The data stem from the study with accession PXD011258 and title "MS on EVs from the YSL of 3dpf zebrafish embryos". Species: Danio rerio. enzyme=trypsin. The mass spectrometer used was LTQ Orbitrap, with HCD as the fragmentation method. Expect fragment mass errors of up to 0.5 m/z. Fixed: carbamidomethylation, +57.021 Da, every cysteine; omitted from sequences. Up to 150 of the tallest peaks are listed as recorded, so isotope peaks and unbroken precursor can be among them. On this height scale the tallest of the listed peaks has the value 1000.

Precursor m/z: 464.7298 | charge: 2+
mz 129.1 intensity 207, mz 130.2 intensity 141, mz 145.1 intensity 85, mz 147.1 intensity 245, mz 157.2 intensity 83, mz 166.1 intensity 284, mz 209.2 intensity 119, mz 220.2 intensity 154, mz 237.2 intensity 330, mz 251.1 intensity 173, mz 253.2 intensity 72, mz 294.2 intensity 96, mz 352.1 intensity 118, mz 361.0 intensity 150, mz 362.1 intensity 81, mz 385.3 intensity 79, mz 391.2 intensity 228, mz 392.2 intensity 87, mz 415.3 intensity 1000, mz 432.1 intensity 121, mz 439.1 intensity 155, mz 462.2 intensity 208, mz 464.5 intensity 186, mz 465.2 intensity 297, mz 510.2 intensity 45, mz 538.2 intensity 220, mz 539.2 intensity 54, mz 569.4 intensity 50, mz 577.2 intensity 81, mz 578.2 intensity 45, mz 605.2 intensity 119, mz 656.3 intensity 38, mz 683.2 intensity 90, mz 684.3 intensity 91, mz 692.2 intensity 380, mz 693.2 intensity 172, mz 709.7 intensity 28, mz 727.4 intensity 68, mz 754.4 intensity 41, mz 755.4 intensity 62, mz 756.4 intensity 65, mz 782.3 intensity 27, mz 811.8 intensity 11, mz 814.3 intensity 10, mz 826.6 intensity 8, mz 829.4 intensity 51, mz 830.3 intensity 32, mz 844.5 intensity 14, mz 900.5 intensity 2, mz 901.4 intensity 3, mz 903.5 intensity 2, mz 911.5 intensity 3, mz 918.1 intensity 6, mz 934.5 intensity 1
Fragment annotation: 147.1 (y1 +K), 294.2 (y2 +F), 391.2 (y3 +P), 462.2 (y4 +A), 577.2 (y5 +D), 692.2 (y6 +D), 829.4 (y7 +H), 415.3 (y7^2+), 237.2 (b2 +VH), 352.1 (b3 +D), 538.2 (b5 +DA), 782.3 (b7 +PF), 129.1 (y1-H2O), 209.2 (a2), 510.2 (a5), 539.2 (b5 13C), 693.2 (y6 13C), 830.3 (y7 13C)
Peptide call: VHDDAPFK
Probability: 0.99
Could also be: n/a
Elemental formula: C42H61N11O13; Calculated monoisotopic mass: 927.4450 Da; Backbone bonds with an ion: 7 of 7; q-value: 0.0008; Observed mass: 927.445 Da